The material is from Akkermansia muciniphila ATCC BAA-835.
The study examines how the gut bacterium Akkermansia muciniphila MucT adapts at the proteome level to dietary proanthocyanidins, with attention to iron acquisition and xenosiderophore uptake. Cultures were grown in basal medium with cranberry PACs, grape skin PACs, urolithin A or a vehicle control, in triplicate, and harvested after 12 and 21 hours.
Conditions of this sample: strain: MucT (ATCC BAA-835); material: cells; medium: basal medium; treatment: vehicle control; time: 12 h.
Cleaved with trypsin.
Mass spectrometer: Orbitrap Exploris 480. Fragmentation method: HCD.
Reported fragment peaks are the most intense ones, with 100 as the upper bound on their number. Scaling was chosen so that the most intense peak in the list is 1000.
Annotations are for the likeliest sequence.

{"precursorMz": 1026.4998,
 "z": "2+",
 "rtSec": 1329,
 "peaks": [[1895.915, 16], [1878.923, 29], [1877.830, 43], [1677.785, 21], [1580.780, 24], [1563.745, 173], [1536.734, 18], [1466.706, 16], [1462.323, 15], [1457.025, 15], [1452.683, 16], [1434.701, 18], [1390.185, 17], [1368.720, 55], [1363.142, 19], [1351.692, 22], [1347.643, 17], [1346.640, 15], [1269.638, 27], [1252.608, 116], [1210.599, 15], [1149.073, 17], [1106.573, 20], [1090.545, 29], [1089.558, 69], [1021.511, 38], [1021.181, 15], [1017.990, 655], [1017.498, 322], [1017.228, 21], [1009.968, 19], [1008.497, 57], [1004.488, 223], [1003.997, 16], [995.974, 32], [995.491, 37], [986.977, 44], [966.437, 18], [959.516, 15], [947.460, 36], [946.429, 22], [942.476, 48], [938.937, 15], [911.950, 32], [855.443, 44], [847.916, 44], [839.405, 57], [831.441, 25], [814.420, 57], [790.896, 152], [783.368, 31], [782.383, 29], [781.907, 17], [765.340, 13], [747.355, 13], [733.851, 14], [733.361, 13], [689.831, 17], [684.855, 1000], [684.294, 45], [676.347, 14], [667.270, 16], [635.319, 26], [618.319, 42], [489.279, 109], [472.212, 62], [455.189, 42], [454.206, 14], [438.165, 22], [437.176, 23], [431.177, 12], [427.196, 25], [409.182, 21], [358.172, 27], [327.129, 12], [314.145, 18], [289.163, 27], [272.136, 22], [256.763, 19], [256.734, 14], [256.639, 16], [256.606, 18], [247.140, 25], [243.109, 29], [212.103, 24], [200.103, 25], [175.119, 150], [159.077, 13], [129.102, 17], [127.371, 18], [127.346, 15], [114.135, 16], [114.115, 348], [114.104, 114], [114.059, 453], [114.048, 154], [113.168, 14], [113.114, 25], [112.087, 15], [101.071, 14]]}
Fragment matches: 684.855 (y11^2); 1017.990 (parent-NH3^2); 1017.498 (parent-H2O^2); 1563.745 (b14); 790.896 (y13^2); 175.119 (y1); 1252.608 (y10-NH3); 489.279 (y4); 1089.558 (y9-NH3); 472.212 (b5); 839.405 (y14-NH3^2); 814.420 (y7-NH3); 1368.720 (y11); 942.476 (y8-NH3); 684.294 (b7); 847.916 (y14^2); 618.319 (y5); 455.189 (b5-NH3); 947.460 (y16^2); 911.950 (y15^2); 783.368 (b8); 243.109 (internal QN); 782.383 (y13-NH3^2); 1269.638 (y10); 289.163 (y2); 358.172 (b4); 635.319 (y10^2); 831.441 (y7); 200.103 (internal AQ); 1580.780 (y13); 212.103 (b3-H2O); 272.136 (y2-NH3); 946.429 (b9); 1351.692 (y11-NH3); 1677.785 (y14-NH3); 1106.573 (y9); 314.145 (internal AQN); 1434.701 (b13); 667.270 (b7-NH3); 1466.706 (y12-NH3); 959.516 (y8); 938.937 (y16-NH3^2); 112.087 (imm R-NH3); 676.347 (y11-NH3^2); 101.071 (imm Q); 454.206 (b5-H2O); 733.851 (y12-NH3^2); 765.340 (b8-H2O); 733.361 (y12-H2O^2); 159.077 (b2); 327.129 (internal NPD)
Peptide candidates:
#1 GTAQNPDVYFQGRETVNR (prob. 99%)
Modifications: none | Elemental formula: C87H134N28O30 | Calculated monoisotopic mass: 2050.9821 Da | Mass error: +1.5 ppm | Share of listed intensity explained: 63% | Measured neutral mass: 2050.985 Da | Order not fixed by the main ion series: G1-T2, P6-D7, G12-R13, T15-V16